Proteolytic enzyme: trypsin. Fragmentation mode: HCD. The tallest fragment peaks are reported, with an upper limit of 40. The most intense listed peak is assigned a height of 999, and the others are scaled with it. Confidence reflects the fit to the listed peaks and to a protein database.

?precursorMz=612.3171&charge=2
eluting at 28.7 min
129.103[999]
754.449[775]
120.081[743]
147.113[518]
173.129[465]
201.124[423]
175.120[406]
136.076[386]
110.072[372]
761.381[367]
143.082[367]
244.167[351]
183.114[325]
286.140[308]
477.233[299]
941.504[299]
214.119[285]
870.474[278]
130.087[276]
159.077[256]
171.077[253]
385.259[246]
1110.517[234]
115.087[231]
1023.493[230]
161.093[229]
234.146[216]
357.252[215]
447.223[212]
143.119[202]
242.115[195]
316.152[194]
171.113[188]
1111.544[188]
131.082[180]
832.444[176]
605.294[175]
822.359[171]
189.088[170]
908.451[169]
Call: LSAGSYVVNAN(deam)K
Estimated probability: 40%
Alternative assignments: LSAGSYVVN(deam)ANK, 5%
The site of the modification is ambiguous.
Neutral mass: 1222.620 Da
Peak labels, taking the likeliest candidate: y1-H2O 129.103, y1-NH3 130.087, immonium Y 136.076, y1 147.113, a2 173.129, b2-H2O 183.114, b2 201.124, a3 244.167, y3-NH3 316.152, y4 447.223, y10 1023.493